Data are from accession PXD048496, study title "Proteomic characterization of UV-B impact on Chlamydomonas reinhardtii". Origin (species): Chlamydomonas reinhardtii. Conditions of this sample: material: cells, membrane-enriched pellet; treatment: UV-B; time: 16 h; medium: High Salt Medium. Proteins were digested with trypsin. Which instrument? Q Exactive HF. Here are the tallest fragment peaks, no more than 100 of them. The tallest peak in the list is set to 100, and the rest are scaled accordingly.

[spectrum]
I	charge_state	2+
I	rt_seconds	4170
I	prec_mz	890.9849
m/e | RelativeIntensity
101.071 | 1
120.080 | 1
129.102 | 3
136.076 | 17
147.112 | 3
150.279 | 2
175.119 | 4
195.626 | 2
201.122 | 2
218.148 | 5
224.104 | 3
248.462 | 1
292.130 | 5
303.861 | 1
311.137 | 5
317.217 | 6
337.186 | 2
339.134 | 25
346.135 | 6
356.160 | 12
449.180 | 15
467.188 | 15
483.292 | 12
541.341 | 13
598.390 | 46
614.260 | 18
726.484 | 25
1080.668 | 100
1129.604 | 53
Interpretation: (fo)-FYQFSPASVKPAIVAK
Match confidence: fairly confident
Mods: formylation on the N-terminus
Formula: C86H129N19O22
Precursor mass error: -0.4 ppm
Intensity explained: 76%
Bond coverage: 9 of 15
Protein's organism: Chlamydomonas reinhardtii
Residues the ladder does not order: F1-Y2, P6-V9, P11-I13
Fragment ions: y11 (1080.668), y6 (598.390), y7 (726.484), b2 (339.134), b4 (614.260), imm Y (136.076), b3 (467.188), b3-H2O (449.180), int. PASVK (483.292), y3 (317.217), y2 (218.148), a2 (311.137), int. YQ (292.130), y1 (147.112), y1-H2O (129.102), y2-NH3 (201.122), imm Q (101.071), imm F (120.080)